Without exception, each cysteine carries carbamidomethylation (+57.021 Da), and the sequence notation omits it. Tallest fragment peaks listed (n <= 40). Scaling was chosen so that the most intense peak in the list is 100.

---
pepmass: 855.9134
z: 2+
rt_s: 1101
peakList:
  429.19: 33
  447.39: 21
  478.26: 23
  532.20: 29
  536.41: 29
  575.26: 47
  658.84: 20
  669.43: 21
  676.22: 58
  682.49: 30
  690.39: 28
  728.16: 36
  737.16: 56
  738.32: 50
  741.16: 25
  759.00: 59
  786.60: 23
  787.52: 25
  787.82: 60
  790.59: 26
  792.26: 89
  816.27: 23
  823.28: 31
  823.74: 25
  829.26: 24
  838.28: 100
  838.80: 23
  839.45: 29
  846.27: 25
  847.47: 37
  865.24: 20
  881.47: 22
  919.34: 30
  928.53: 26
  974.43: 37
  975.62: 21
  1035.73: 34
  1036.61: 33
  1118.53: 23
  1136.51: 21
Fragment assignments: 478.26 = y4 | 575.26 = y5 +P | 676.22 = y6 +T | 846.27 = y8 +GL | 974.43 = y9 +K | 759.00 = y15++ | 787.82 = y16++ +G | 737.16 = b8 | 865.24 = b9 +K | 1136.51 = b12 +GLT | 829.26 = y8-NH3 | 975.62 = y9 iso1
What it could be:
1) HGPGGESDKGLTPTETK (confidence 90%)
Calculated mass: 1709.8220 Da
Mass error: -5.7 ppm
Source protein: Alpha-galactosidase (AB1Y20_018507, A0AB34JQ36)
Position in protein: 253-269
Precursor neutral mass: 1709.812 Da
Stretches of unproven order: P3-D8, G10-L11, T14-K17

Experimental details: Taxonomy: Prymnesium parvum. Sample conditions: strain: 12B1; material: lyophilized cell pellet; extract: tryptic peptides (urea/SDS lysate). Digestion enzyme: trypsin. The instrument in this experiment was Orbitrap Fusion; ions were fragmented by CID. Fragments were measured at unit resolution, so match them within 0.5 m/z.